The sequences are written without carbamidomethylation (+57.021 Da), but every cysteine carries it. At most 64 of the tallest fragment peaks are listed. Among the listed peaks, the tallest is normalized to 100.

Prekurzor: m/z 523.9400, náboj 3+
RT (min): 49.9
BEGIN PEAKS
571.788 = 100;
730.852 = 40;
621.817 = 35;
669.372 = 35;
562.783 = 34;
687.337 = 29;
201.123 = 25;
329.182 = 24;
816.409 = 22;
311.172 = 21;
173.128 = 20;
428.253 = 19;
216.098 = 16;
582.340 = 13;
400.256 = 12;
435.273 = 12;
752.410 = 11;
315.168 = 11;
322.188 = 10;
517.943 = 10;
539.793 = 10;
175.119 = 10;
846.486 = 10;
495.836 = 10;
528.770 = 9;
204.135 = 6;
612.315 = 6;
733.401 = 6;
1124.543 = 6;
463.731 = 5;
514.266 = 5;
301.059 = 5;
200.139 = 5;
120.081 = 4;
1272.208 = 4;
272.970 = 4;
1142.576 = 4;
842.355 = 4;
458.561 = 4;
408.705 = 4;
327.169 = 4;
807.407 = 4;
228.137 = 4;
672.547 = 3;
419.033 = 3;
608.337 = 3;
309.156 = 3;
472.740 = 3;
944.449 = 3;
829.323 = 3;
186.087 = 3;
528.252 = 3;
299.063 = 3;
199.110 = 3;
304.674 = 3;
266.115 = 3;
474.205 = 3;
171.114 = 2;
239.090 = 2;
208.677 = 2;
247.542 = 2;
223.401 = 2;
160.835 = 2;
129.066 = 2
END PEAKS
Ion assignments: 175.119 -> y1 +R, 322.188 -> y2 +F, 435.273 -> y3 +L, 582.340 -> y4 +F, 669.372 -> y5 +S, 816.409 -> y6 +M(+15.99), 408.705 -> y6++, 472.740 -> y7++ +Q, 1142.576 -> y9 +PT, 571.788 -> y9++, 201.123 -> b2 +IS, 329.182 -> b3 +Q, 428.253 -> b4 +V, 752.410 -> y6-CH4SO, 463.731 -> y7-H2O++, 1124.543 -> y9-H2O, 539.793 -> y9-CH4SO++, 562.783 -> y9-H2O++, 612.315 -> y10-H2O++, 311.172 -> b3-H2O, 608.337 -> b6-H2O, 173.128 -> a2, 400.256 -> a4, 517.943 -> precursor-H2O+++, 171.114 -> PT-CO internal, 199.110 -> PT internal, 200.139 -> QV-CO internal, 216.098 -> SQ internal, 228.137 -> QV internal, 309.156 -> PTQ-H2O internal, 315.168 -> SQV internal, 327.169 -> PTQ internal, 474.205 -> PTQM(+15.99) internal, 120.081 -> imm. F
Top candidate: ISQVPTQM(+15.99)SFLFR - 0.99
Mods: oxidation on M8; Elemental formula: C71H112N18O20S; Monoisotopic mass: 1568.8021 Da; Mass error: -2.5 ppm; Cleavages seen: 10 of 12; Source protein: Short transient receptor potential channel 4-associated protein (TRPC4AP, Q8TEL6); Residues: 659-671; Species: Homo sapiens; Neutral mass: 1568.798 Da; Stretches of unproven order: I1-S2, P5-T6

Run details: Sample organism: Homo sapiens. The fragmentation method was HCD.